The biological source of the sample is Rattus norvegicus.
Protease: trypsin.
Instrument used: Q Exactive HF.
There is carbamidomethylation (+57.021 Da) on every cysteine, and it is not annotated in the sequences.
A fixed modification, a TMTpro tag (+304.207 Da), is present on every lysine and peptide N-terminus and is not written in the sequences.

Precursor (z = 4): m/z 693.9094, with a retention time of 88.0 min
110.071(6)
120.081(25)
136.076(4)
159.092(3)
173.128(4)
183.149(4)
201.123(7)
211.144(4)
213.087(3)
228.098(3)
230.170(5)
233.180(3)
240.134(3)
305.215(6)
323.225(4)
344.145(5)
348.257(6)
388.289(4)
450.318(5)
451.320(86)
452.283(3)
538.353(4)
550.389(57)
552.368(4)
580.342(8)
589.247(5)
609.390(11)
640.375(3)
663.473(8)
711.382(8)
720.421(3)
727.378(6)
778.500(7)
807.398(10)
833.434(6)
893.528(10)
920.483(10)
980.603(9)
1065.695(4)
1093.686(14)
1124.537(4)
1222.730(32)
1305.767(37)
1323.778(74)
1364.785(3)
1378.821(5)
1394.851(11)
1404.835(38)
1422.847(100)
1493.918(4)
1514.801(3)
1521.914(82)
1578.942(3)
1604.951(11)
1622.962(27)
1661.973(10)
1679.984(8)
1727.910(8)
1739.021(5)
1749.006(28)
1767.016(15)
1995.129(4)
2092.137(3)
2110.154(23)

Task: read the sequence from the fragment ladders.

Given a precursor m/z of 693.9094 and a charge of 4+, the neutral mass equals 2771.608 Da.

Start at 19.018 (water plus a proton) and follow the y series from the C-terminus:
y1 451.320: +432.302 = K(+304.21)
y2 550.389: +99.069 = V
y3 663.473: +113.084 = L/I
y4 778.500: +115.027 = D
y5 893.528: +115.028 = D
What is left from the last y ion to MH+: 1879.09 = an open gap

b series | from N-terminus | start H+ (1.007):
b? 980.603: +979.596 = an open gap
b? 1093.686: +113.083 = L/I
b? 1222.730: +129.044 = E
b? 1323.778: +101.048 = T
b? 1422.847: +99.069 = V
b? 1521.914: +99.067 = V
b? 1622.962: +101.048 = T
b? 1679.984: +57.022 = G
b? 1767.016: +87.032 = S
b? 1995.129: +228.113 = a gap consistent with D + L/I, or E + V, or M + P
b? 2110.154: +115.025 = D
Spacing between the final b ion and MH+ minus water: 644.45 = an open gap

Between the cleavages of b 1767.016 and y 893.528, by the precursor mass: 113.08 = L/I

Together the steps give [979.596]LETVVTGSLDDLVK, with each open stretch written as its mass. Any L could be I.

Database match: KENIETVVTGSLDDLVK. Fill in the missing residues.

979.596: [TMTpro]-K[TMTpro]EN, 979.595 by calculation
Total: 2771.610 Da calculated, 2771.608 Da from the precursor.

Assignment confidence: secure
Ion assignments:
173.128 → internal-TV-CO
201.123 → internal-TV
305.215 → cleaved tag
344.145 → internal-LDD
451.320 → y1
550.389 → y2
663.473 → y3
778.500 → y4
893.528 → y5
980.603 → b3
1065.695 → a4
1093.686 → b4
1222.730 → b5
1305.767 → b6-H2O
1323.778 → b6
1394.851 → a7
1404.835 → b7-H2O
1422.847 → b7
1493.918 → a8
1521.914 → b8
1604.951 → b9-H2O
1622.962 → b9
1661.973 → b10-H2O
1679.984 → b10
1739.021 → a11
1749.006 → b11-H2O
1767.016 → b11
1995.129 → b13
2092.137 → b14-H2O
2110.154 → b14